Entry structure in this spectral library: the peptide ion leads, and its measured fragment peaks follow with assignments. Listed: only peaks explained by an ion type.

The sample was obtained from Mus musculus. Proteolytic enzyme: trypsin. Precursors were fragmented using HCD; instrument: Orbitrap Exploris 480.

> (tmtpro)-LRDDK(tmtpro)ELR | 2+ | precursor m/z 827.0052
112.088 4 Imm-R-17
175.120 39 y1
288.204 53 y2
305.215 4 cleaved tag
418.300 7 b1
574.402 8 b2
672.403 5 b3-17
674.899 5 b6-17(2+)
683.406 7 b6(2+)
689.430 26 b3
739.952 6 b7(2+)
787.431 8 b4-17
804.458 56 b4
817.999 46 p-18(2+)
818.492 100 p-17(2+)
832.524 6 y4-17
849.552 55 y4
947.552 8 y5-17
964.579 31 y5
1062.580 5 y6-17
1079.606 10 y6
1337.810 15 a6
1365.804 18 b6
Match probability: 99%

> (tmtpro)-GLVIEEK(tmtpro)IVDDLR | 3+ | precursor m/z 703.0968
102.056 6 Imm-E
112.088 6 Imm-R-17
158.093 5 y1-17
175.119 28 y1
271.177 3 y2-17
288.204 100 y2
305.215 16 cleaved tag
362.237 6 b1
403.231 18 y3
447.326 2 a2
475.322 13 b2
518.259 2 y4
574.391 17 b3
581.862 2 y7(2+)
687.475 6 b4
689.437 9 b7(2+)
730.412 4 y6
745.981 2 b8(2+)
816.518 7 b5
816.981 2 y11(2+)
853.026 4 b10(2+)
910.541 14 b11(2+)
945.563 6 b6
1420.797 2 y9
Match probability: 99%

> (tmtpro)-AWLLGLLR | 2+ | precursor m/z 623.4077
112.088 7 Imm-R-17
158.093 16 y1-17
159.092 11 Imm-W
175.120 100 y1
271.177 21 y2-17
284.198 14 int LLG
288.204 12 y2
305.215 18 cleaved tag
348.257 11 a1
376.252 36 b1
397.282 7 int LLGL
441.283 9 y4-17
458.310 16 y4
470.278 6 int WLLG
534.338 7 a2
554.369 7 y5-17
562.333 39 b2
571.395 14 y5
647.423 7 a3
675.418 50 b3
684.479 11 y6
788.502 16 b4
845.524 51 b5
870.559 26 y7
930.614 7 a6
958.610 16 b6
Match probability: 99%

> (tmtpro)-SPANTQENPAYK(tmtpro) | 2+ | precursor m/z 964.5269
141.103 3 int PA-28
169.098 5 int PA
283.141 11 int PAN
305.215 22 cleaved tag
364.252 16 a1
384.189 7 int PANT
392.247 84 b1
451.321 51 y1
473.201 4 int NTQE
512.248 7 int PANTQ
532.344 8 a3
560.339 21 b3
614.386 43 y2
641.292 9 int PANTQE
646.386 4 a4
674.382 24 b4
685.423 9 y3
747.435 4 a5
764.465 3 y4-18
768.905 4 y11(2+)
775.430 13 b5
782.477 100 y4
875.494 4 a6
879.494 4 y5-17
885.478 4 b6-18
896.520 22 y5
903.490 14 b6
955.521 4 p-18(2+)
956.014 6 p-17(2+)
1004.536 4 a7
1007.555 3 y6-18
1025.563 11 y6
1032.532 24 b7
1118.581 6 a8
1129.550 7 b8-17
1136.598 4 y7-17
1146.576 35 b8
1153.620 6 y7
1243.631 3 b9
1254.670 6 y8
1314.666 7 b10
1368.713 5 y9
1477.729 5 b11
1536.805 13 y11
Match probability: 99%

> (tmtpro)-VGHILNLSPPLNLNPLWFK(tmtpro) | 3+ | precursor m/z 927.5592
110.072 11 Imm-H
159.092 13 Imm-W
183.150 22 int PL-28
195.114 6 int PP
211.145 17 int PL
228.135 14 int LN
299.686 51 b3(2+)
305.215 12 cleaved tag
308.198 17 int PPL
325.188 23 int PLN
356.228 38 b4(2+)
376.289 7 a1
397.224 8 int PLW
404.284 26 b1
412.770 16 b5(2+)
422.241 50 int PPLN
438.272 7 int PLNL
451.321 66 y1
461.306 26 b2
469.792 43 b6(2+)
526.335 13 b7(2+)
535.326 30 int PPLNL
552.312 5 int PLNLN
560.846 35 b8-18(2+)
569.851 10 b8(2+)
570.371 21 a3
598.366 100 b3
598.391 82 y2
609.373 6 b9-18(2+)
618.378 11 b9(2+)
649.369 36 int PPLNLN
683.455 18 a4
711.451 52 b4
784.471 68 y3
821.989 14 y11(2+)
824.535 33 b5
897.556 12 y4
910.582 6 a6
938.578 49 b6
994.609 63 y5
1023.667 8 a7
1051.662 30 b7
1108.646 10 y6
1110.703 8 a8
1120.684 46 b8-18
1138.695 34 b8
Match probability: 99%

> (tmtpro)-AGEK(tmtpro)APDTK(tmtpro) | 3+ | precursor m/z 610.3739
305.215 38 cleaved tag
376.254 19 b1
433.274 6 b2
451.322 19 y1
497.815 18 b4(2+)
533.334 9 b5(2+)
534.325 5 a3
552.371 71 y2
562.319 33 b3
619.376 6 int GEK(tmtpro)
634.401 5 y6(2+)
639.374 21 b7(2+)
667.400 5 y3
690.415 6 y7-17(2+)
727.431 8 y8(2+)
764.452 100 y4
835.488 45 y5
Match probability: 99%